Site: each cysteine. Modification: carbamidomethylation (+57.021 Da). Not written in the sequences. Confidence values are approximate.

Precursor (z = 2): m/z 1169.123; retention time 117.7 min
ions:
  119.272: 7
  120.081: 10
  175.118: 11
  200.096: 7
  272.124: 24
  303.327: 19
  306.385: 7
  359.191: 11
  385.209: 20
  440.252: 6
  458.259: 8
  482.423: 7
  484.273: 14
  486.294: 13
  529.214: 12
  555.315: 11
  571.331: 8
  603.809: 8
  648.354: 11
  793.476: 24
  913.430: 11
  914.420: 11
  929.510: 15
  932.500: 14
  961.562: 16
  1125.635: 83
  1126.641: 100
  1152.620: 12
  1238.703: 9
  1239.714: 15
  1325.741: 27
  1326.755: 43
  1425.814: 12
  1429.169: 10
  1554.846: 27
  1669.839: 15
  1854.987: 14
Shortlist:
1. GDVIVADDQVSLPVQNALQLSR | very likely, 90%
Molecular formula: C100H169N29O35; Calculated monoisotopic mass: 2336.2336 Da; Matched intensity: 55%; Backbone bonds with an ion: 10 of 21; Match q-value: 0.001; Measured neutral mass: 2336.231 Da; Stretches of unproven order: G1-V3, D7-Q9, P13-V14, Q15-S21
Annotation: 175.118 is y1, 272.124 is b3, 385.209 is b4, 484.273 is b5, 555.315 is b6, 913.430 is b9, 929.510 is y8, 1125.635 is y10, 1126.641 is y10 isotope, 1238.703 is y11, 1325.741 is y12, 1326.755 is y12 isotope

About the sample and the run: The digestion used trypsin. The data were collected using HCD fragmentation.